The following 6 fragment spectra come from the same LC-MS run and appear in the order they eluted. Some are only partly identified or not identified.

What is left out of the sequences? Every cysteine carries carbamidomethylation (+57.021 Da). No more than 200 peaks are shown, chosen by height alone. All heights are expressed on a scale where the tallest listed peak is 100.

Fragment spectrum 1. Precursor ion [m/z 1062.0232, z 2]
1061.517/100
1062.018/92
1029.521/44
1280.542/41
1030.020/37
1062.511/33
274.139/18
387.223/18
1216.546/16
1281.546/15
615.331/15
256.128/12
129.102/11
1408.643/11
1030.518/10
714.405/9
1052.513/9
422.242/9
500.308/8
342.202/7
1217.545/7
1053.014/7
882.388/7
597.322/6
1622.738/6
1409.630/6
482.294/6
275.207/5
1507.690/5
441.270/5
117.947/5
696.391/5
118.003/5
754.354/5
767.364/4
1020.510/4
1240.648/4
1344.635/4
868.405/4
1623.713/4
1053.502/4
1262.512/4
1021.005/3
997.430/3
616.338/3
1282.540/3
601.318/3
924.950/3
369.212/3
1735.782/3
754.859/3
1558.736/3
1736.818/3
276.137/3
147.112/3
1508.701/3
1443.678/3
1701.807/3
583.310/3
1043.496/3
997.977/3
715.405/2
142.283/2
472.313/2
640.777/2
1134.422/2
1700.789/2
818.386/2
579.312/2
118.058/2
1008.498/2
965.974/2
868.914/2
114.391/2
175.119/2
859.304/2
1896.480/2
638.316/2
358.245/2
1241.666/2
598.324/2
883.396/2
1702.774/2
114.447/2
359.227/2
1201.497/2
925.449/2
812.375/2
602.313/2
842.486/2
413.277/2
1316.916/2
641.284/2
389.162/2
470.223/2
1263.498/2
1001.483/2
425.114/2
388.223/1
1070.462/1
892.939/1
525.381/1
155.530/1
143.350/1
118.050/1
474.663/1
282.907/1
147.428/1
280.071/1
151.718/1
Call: SSVLLDVKPWDDETDM(ox)KK picked at isotope +1 99%
Peak labels: 129.102 [y1-H2O], 147.112 [y1], 256.128 [b3-H2O], 274.139 [b3], 275.207 [y2], 276.137 [int. M(ox)K], 342.202 [int. LLD], 358.245 [y3-CH4SO], 359.227 [a4], 369.212 [b4-H2O], 387.223 [b4], 388.223 [b4 iso1], 413.277 [int. SVLL], 422.242 [y3], 441.270 [int. VLLD], 472.313 [a5], 482.294 [b5-H2O], 500.308 [b5], 597.322 [b6-H2O], 598.324 [b6-H2O iso1], 615.331 [b6], 616.338 [b6 iso1], 638.316 [y5], 640.777 [y10 2+], 641.284 [y10 2+ iso1], 696.391 [b7-H2O], 714.405 [b7], 715.405 [b7 iso1], 754.354 [y12 2+], 754.859 [y12 2+ iso1], 767.364 [y6], 818.386 [y7-CH4SO], 842.486 [b8], 868.405 [y14 2+], 868.914 [y14 2+ iso1], 882.388 [y7], 883.396 [y7 iso1], 924.950 [y15 2+], 925.449 [y15 2+ iso1], 965.974 [y16-NH3 2+], 997.430 [y8], 1029.521 [p-CH4SO 2+], 1030.020 [p-CH4SO 2+ iso1], 1030.518 [p-CH4SO 2+ iso2], 1052.513 [p-H2O 2+], 1053.014 [p-H2O 2+ iso1], 1061.517 [p 2+], 1062.018 [p 2+ iso1], 1062.511 [p 2+ iso2], 1216.546 [y10-CH4SO], 1217.545 [y10-CH4SO iso1], 1240.648 [b11], 1262.512 [y10-H2O], 1263.498 [y10-NH3], 1280.542 [y10], 1281.546 [y10 iso1], 1282.540 [y10 iso2], 1344.635 [y11-CH4SO], 1408.643 [y11], 1507.690 [y12], 1508.701 [y12 iso1], 1558.736 [y13-CH4SO], 1622.738 [y13], 1700.789 [b15], 1701.807 [b15 iso1], 1735.782 [y14]

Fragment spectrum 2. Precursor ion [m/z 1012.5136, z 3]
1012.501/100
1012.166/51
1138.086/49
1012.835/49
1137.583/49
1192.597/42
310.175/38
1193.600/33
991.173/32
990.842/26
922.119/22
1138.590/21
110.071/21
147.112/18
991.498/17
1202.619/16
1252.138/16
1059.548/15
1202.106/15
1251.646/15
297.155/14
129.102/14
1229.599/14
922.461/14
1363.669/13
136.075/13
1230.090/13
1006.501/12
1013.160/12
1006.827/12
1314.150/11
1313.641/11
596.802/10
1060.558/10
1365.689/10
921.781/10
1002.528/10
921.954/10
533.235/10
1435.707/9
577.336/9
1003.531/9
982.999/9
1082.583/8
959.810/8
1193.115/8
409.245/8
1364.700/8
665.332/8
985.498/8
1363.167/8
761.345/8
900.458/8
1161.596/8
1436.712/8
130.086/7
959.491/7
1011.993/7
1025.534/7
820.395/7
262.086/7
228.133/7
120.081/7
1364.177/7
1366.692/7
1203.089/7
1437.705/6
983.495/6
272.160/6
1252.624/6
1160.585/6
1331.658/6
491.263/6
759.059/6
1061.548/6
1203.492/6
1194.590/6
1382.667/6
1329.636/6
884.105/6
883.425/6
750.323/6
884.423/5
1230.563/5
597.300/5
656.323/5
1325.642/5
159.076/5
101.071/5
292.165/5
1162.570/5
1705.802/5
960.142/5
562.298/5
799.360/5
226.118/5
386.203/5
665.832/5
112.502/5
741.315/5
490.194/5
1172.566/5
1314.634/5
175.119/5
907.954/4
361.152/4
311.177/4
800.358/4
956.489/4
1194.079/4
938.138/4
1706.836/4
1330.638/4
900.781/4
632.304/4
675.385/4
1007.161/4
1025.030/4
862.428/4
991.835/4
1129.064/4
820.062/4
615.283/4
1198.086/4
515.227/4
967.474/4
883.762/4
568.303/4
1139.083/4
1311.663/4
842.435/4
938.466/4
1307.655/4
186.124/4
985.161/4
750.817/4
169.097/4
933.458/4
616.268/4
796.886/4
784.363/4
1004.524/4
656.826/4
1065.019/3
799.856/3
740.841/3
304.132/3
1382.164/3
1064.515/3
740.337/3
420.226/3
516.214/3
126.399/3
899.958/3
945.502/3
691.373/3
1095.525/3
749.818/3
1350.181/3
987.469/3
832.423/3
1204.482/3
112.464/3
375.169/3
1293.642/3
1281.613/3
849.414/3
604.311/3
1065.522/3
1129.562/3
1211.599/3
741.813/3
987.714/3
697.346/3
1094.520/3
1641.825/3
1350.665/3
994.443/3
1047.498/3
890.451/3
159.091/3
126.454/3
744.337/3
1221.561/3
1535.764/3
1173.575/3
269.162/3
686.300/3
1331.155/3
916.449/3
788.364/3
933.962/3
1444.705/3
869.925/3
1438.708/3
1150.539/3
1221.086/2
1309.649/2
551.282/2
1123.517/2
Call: SAINM(ox)VEPQHLDQLLHPQFENPAVYK picked at isotope +1 99%
Peak labels: 101.071 [immonium Q], 110.071 [immonium H], 120.081 [immonium F], 129.102 [y1-H2O], 130.086 [y1-NH3], 136.075 [immonium Y], 147.112 [y1], 159.076 [b2], 169.097 [int. PA], 226.118 [int. PQ], 228.133 [int. IN], 262.086 [int. NM(ox)], 272.160 [b3], 292.165 [y2-H2O], 310.175 [y2], 311.177 [y2 iso1], 361.152 [int. NM(ox)V], 375.169 [int. INM(ox)], 386.203 [b4], 409.245 [y3], 490.194 [int. NM(ox)VE], 515.227 [b5-H2O], 516.214 [b5-NH3], 533.235 [b5], 577.336 [y5], 596.802 [y10 2+], 597.300 [y10 2+ iso1], 604.311 [a6], 615.283 [b6-NH3], 616.268 [int. PQFEN], 632.304 [b6], 656.323 [y11-H2O 2+], 656.826 [y11-H2O 2+ iso1], 665.332 [y11 2+], 665.832 [y11 2+ iso1], 691.373 [y6], 697.346 [b7-CH4SO], 740.337 [b13 2+], 740.841 [b13 2+ iso1], 761.345 [b7], 788.364 [b14-NH3 2+], 796.886 [b14 2+], 842.435 [y14 2+], 899.958 [y15 2+], 900.458 [y15 2+ iso1], 921.781 [y23 3+], 921.954 [b16 2+], 922.119 [y23 3+ iso1], 922.461 [b9-CH4SO], 956.489 [y16 2+], 967.474 [y8], 990.842 [p-CH4SO 3+], 991.173 [p-CH4SO 3+ iso1], 1006.501 [p-NH3 3+], 1006.827 [p-NH3 3+ iso1], 1007.161 [p-NH3 3+ iso2], 1012.166 [p 3+], 1012.501 [p 3+ iso1], 1012.835 [p 3+ iso2], 1025.030 [y17 2+], 1025.534 [y17 2+ iso1], 1095.525 [y9], 1123.517 [b10], 1129.064 [y19-NH3 2+], 1129.562 [y19-NH3 2+ iso1], 1137.583 [y19 2+], 1138.086 [y19 2+ iso1], 1138.590 [y19 2+ iso2], 1139.083 [y19 2+ iso3], 1172.566 [b20 2+], 1192.597 [y10], 1193.115 [y20-H2O 2+], 1193.600 [y10 iso1], 1202.106 [y20 2+], 1221.086 [b21-NH3 2+], 1229.599 [b21 2+], 1230.090 [b21 2+ iso1], 1251.646 [y21 2+], 1252.138 [y21 2+ iso1], 1311.663 [y11-H2O], 1313.641 [b23 2+], 1314.150 [b23 2+ iso1], 1329.636 [y11], 1330.638 [y11 iso1], 1350.181 [y23-CH4SO 2+], 1363.167 [b24 2+], 1363.669 [b24 2+ iso1], 1364.177 [b24 2+ iso2], 1382.164 [y23 2+], 1382.667 [y23 2+ iso1], 1435.707 [b25-H2O 2+], 1444.705 [b25 2+]

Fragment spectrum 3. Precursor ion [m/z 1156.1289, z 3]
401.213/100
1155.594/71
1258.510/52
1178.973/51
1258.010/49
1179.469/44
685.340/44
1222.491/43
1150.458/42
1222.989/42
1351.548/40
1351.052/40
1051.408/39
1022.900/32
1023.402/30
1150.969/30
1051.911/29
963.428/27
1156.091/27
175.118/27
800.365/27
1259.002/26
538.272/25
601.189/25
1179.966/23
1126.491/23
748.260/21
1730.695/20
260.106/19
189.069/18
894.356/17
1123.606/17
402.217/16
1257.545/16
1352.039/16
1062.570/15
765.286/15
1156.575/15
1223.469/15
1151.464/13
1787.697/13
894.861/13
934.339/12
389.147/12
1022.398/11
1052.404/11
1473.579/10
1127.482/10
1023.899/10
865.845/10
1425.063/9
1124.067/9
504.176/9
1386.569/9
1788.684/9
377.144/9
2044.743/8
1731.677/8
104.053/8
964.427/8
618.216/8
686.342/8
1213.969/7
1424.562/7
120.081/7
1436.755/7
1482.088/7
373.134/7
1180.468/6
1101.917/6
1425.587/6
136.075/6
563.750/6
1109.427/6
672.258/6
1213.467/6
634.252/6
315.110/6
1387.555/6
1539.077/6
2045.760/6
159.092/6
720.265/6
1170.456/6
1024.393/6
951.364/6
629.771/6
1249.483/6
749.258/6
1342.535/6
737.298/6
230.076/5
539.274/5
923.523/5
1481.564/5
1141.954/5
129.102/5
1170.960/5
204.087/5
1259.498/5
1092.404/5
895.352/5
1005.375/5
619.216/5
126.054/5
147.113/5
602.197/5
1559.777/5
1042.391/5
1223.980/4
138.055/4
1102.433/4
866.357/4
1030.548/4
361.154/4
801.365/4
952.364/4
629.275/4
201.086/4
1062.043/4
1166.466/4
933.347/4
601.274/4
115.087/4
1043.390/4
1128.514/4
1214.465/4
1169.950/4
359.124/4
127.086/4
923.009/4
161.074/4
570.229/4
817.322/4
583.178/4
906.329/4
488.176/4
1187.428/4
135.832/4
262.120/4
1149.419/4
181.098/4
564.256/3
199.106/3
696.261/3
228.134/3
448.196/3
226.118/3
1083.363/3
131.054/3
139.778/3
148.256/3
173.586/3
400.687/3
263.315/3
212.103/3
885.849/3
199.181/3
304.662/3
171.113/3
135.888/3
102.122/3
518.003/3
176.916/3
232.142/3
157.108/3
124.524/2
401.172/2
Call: MGAEDNFWASGPTGPCGPCSEMYYDFHPER picked at isotope +1 99%
Peak labels: 104.053 [immonium M], 120.081 [immonium F], 136.075 [immonium Y], 157.108 [y1-H2O], 159.092 [immonium W], 161.074 [a2], 171.113 [int. PT-CO], 175.118 [y1], 181.098 [int. PT-H2O], 189.069 [b2], 199.106 [int. PT], 201.086 [int. AE], 230.076 [int. DN], 260.106 [b3], 262.120 [int. NF], 315.110 [int. GPC], 361.154 [a4], 373.134 [int. GAED], 377.144 [int. DNF], 389.147 [b4], 400.687 [y6 2+], 401.213 [y3], 402.217 [y3 iso1], 448.196 [int. NFW], 504.176 [b5], 538.272 [y4], 539.274 [y4 iso1], 563.750 [y8 2+], 564.256 [y8 2+ iso1], 570.229 [int. PTGPCG], 601.189 [b6-NH3], 602.197 [b6-NH3 iso1], 618.216 [b6], 619.216 [b6 iso1], 629.275 [y9 2+], 685.340 [y5], 686.342 [y5 iso1], 737.298 [y11 2+], 748.260 [b7-NH3], 749.258 [b7-NH3 iso1], 765.286 [b7], 800.365 [y6], 801.365 [y6 iso1], 817.322 [y12 2+], 865.845 [y13 2+], 885.849 [y14-NH3 2+], 894.356 [y14 2+], 894.861 [y14 2+ iso1], 933.347 [b8-H2O], 934.339 [b8-NH3], 951.364 [b8], 952.364 [b8 iso1], 963.428 [y7], 964.427 [y7 iso1], 1005.375 [b9-NH3], 1022.398 [b9], 1022.900 [y16 2+], 1023.402 [y16 2+ iso1], 1023.899 [y16 2+ iso2], 1024.393 [y16 2+ iso3], 1042.391 [y17-H2O 2+], 1051.408 [y17 2+], 1051.911 [y17 2+ iso1], 1052.404 [y17 2+ iso2], 1092.404 [b10-NH3], 1109.427 [b10], 1126.491 [y8], 1141.954 [y19-NH3 2+], 1149.419 [b11-NH3], 1150.458 [y19 2+], 1150.969 [y19 2+ iso1], 1151.464 [y19 2+ iso2], 1166.466 [b11], 1169.950 [y20-H2O 2+], 1170.456 [y20-H2O 2+ iso1], 1170.960 [y20-H2O 2+ iso2], 1178.973 [y20 2+], 1179.469 [y20 2+ iso1], 1179.966 [y20 2+ iso2], 1180.468 [y20 2+ iso3], 1213.467 [y21-H2O 2+], 1213.969 [y21-H2O 2+ iso1], 1214.465 [y21-H2O 2+ iso2], 1222.491 [y21 2+], 1222.989 [y21 2+ iso1], 1249.483 [y22-NH3 2+], 1257.545 [y9], 1258.010 [y22 2+], 1258.510 [y22 2+ iso1], 1259.002 [y22 2+ iso2], 1259.498 [y22 2+ iso3], 1342.535 [y23-NH3 2+], 1351.052 [y23 2+], 1351.548 [y23 2+ iso1], 1352.039 [y23 2+ iso2], 1386.569 [y10], 1424.562 [y24 2+], 1425.063 [y24 2+ iso1], 1730.695 [y13], 1787.697 [y14]

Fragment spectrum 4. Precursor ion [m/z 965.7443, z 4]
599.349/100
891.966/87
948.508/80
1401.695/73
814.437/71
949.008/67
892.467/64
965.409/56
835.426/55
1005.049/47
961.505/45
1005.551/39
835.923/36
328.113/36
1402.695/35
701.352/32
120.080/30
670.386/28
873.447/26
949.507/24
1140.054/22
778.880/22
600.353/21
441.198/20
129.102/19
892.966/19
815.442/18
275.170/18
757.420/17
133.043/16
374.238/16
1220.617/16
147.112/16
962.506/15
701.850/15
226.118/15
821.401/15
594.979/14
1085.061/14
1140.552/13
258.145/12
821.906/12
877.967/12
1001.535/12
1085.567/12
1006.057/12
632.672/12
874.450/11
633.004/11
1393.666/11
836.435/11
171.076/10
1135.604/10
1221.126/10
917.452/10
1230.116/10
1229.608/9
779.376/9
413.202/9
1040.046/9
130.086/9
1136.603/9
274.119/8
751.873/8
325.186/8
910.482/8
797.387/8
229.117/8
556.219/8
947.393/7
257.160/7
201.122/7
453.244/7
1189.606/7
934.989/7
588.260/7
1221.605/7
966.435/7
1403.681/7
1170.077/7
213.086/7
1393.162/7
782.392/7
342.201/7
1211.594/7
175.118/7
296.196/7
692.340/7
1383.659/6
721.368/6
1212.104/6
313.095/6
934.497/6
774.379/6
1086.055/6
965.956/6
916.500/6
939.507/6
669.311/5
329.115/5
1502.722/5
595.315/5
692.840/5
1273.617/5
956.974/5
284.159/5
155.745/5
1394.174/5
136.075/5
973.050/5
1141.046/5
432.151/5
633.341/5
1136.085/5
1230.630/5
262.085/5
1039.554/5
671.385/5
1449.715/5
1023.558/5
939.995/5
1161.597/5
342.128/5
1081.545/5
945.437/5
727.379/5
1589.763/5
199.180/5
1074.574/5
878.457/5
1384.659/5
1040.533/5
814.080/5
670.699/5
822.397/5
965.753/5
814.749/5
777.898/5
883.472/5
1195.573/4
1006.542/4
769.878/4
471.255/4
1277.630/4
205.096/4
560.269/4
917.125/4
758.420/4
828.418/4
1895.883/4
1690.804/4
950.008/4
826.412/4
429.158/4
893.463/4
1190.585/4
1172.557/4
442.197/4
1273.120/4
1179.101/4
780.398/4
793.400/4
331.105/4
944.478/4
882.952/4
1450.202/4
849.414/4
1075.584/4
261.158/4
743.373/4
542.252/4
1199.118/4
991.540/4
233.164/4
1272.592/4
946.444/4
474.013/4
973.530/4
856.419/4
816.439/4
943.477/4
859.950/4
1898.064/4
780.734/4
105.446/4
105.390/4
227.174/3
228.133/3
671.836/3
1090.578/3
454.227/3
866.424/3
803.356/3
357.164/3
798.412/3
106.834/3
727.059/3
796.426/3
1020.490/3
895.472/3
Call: KALEM(ox)ANVKPEDVDLILLCTSTPDDLFGSAPQVQK picked at isotope +1 99%
Peak labels: 120.080 [immonium F], 129.102 [y1-H2O], 130.086 [y1-NH3], 133.043 [immonium C(cam)], 147.112 [y1], 199.180 [int. LI-CO], 201.122 [int. DL-CO], 205.096 [int. FG], 213.086 [int. PD], 226.118 [int. PQ], 227.174 [int. LI], 228.133 [int. QV], 229.117 [int. DL], 233.164 [int. LF-CO], 257.160 [y2-H2O], 258.145 [y2-NH3], 261.158 [int. LF], 262.085 [int. CT], 274.119 [int. LC], 275.170 [y2], 296.196 [b3-NH3], 325.186 [int. PQV], 328.113 [int. PDD], 329.115 [int. PDD iso1], 342.128 [int. PED], 342.201 [int. DLI], 374.238 [y3], 429.158 [int. TPDD], 441.198 [int. PEDV], 453.244 [int. PQVQ], 556.219 [int. PEDVD], 588.260 [int. PDDLF], 594.979 [b16 3+], 595.315 [b16 3+ iso1], 599.349 [y5], 600.353 [y5 iso1], 632.672 [b17 3+], 633.004 [b17 3+ iso1], 633.341 [b17 3+ iso2], 669.311 [int. PEDVDL], 670.386 [y6], 671.385 [y6 iso1], 671.836 [b12 2+], 692.340 [y13-H2O 2+], 692.840 [y13-H2O 2+ iso1], 701.352 [y13 2+], 701.850 [y13 2+ iso1], 721.368 [b13 2+], 751.873 [y14 2+], 757.420 [y7], 758.420 [y7 iso1], 769.878 [b14-H2O 2+], 774.379 [b7], 778.880 [b14 2+], 779.376 [b14 2+ iso1], 796.426 [y8-H2O], 814.437 [y8], 815.442 [y8 iso1], 816.439 [y8 iso2], 826.412 [b15-H2O 2+], 835.426 [b15 2+], 835.923 [b15 2+ iso1], 856.419 [b8-NH3], 873.447 [b8], 874.450 [b8 iso1], 882.952 [b16-H2O 2+], 891.966 [b16 2+], 892.467 [b16 2+ iso1], 892.966 [b16 2+ iso2], 893.463 [b16 2+ iso3], 939.507 [b17-H2O 2+], 939.995 [b17-NH3 2+], 944.478 [y9-NH3], 948.508 [b17 2+], 949.008 [b17 2+ iso1], 949.507 [b17 2+ iso2], 950.008 [b17 2+ iso3], 961.505 [y9], 962.506 [y9 iso1], 1001.535 [b9], 1005.049 [b18 2+], 1005.551 [b18 2+ iso1], 1006.057 [b18 2+ iso2], 1085.061 [b19 2+], 1085.567 [b19 2+ iso1], 1179.101 [b21 2+], 1189.606 [y11], 1220.617 [y33 3+], 1401.695 [y13], 1402.695 [y13 iso1], 1449.715 [b26 2+], 1589.763 [y15], 1690.804 [y16]

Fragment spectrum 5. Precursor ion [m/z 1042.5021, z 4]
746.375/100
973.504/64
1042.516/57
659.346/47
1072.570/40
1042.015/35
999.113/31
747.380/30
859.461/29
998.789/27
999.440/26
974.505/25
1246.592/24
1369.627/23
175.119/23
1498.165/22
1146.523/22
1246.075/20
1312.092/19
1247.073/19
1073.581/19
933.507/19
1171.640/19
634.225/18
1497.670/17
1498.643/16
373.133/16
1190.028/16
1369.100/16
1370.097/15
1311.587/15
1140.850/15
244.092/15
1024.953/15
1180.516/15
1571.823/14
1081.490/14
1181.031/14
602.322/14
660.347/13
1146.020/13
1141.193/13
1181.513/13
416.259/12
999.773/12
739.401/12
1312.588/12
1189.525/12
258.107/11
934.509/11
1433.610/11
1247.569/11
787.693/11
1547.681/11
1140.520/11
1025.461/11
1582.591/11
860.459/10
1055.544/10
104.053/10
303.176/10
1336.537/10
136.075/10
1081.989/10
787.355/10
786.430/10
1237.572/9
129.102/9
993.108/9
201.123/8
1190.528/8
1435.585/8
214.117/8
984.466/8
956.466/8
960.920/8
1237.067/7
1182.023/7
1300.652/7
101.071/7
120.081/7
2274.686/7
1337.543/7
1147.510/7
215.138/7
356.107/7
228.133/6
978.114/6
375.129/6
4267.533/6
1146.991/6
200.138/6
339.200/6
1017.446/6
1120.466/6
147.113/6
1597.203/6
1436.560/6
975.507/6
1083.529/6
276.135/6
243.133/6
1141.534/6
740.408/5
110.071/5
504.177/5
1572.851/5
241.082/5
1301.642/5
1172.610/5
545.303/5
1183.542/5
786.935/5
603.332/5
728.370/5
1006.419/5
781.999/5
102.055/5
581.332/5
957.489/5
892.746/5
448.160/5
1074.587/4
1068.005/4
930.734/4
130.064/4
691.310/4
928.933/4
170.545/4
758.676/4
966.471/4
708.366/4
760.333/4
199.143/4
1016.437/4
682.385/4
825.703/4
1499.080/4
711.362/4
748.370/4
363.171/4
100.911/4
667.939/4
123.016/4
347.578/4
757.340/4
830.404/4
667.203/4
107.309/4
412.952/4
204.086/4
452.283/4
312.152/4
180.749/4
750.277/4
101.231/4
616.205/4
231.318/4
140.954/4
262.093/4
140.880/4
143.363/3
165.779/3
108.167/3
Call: DSYMHPQFNTDVM(ox)KPLQIESLMDQEVVNLSGGELQR picked at isotope +2 95%
Peak labels: 101.071 [immonium Q], 102.055 [immonium E], 104.053 [immonium M], 110.071 [immonium H], 120.081 [immonium F], 136.075 [immonium Y], 175.119 [y1], 199.143 [int. VV], 200.138 [int. NL-CO], 201.123 [int. SL], 214.117 [int. VN], 215.138 [int. IE-CO], 228.133 [int. NL], 243.133 [int. IE], 244.092 [int. DQ], 258.107 [int. QE], 276.135 [int. QF], 303.176 [y2], 339.200 [int. PLQ], 373.133 [int. DQE], 375.129 [int. MDQ], 416.259 [y3], 452.283 [int. PLQI], 504.177 [int. MDQE], 545.303 [y4], 602.322 [y5], 616.205 [b5-H2O], 634.225 [b5], 659.346 [y6], 660.347 [y6 iso1], 728.370 [y7-H2O], 746.375 [y7], 747.380 [y7 iso1], 859.461 [y8], 860.459 [y8 iso1], 956.466 [y9-NH3], 960.920 [b16 2+], 973.504 [y9], 974.505 [y9 iso1], 975.507 [y9 iso2], 998.789 [b25 3+], 1006.419 [b8], 1016.437 [b17-NH3 2+], 1024.953 [b17 2+], 1025.461 [b17 2+ iso1], 1055.544 [y10-NH3], 1072.570 [y10], 1073.581 [y10 iso1], 1074.587 [y10 iso2], 1081.490 [b18 2+], 1081.989 [b18 2+ iso1], 1120.466 [b9], 1140.520 [b29 3+], 1140.850 [b29 3+ iso1], 1141.193 [b29 3+ iso2], 1141.534 [b29 3+ iso3], 1146.020 [b19 2+], 1146.523 [b19 2+ iso1], 1171.640 [y11], 1180.516 [b20-H2O 2+], 1189.525 [b20 2+], 1190.028 [b20 2+ iso1], 1190.528 [b20 2+ iso2], 1237.067 [b21-H2O 2+], 1237.572 [b21-H2O 2+ iso1], 1246.075 [b21 2+], 1311.587 [b22 2+], 1312.092 [b22 2+ iso1], 1312.588 [b22 2+ iso2], 1336.537 [b11], 1337.543 [b11 iso1], 1369.100 [b23 2+], 1435.585 [b12], 1497.670 [b25 2+], 1498.165 [b25 2+ iso1], 1582.591 [b13]

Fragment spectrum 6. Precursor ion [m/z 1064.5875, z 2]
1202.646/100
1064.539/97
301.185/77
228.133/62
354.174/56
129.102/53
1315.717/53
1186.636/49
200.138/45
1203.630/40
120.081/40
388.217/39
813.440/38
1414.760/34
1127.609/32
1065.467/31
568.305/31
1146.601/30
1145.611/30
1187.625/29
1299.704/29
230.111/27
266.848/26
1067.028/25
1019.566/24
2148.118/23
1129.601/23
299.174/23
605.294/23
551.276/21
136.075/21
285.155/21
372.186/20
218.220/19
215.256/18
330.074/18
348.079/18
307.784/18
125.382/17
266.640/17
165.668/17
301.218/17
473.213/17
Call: no peptide assigned

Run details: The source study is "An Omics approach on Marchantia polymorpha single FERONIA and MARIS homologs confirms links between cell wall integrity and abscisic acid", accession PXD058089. This sample is of Marchantia polymorpha origin. For digestion, trypsin was used. Acquisition details: instrument Q Exactive Plus, fragmentation HCD.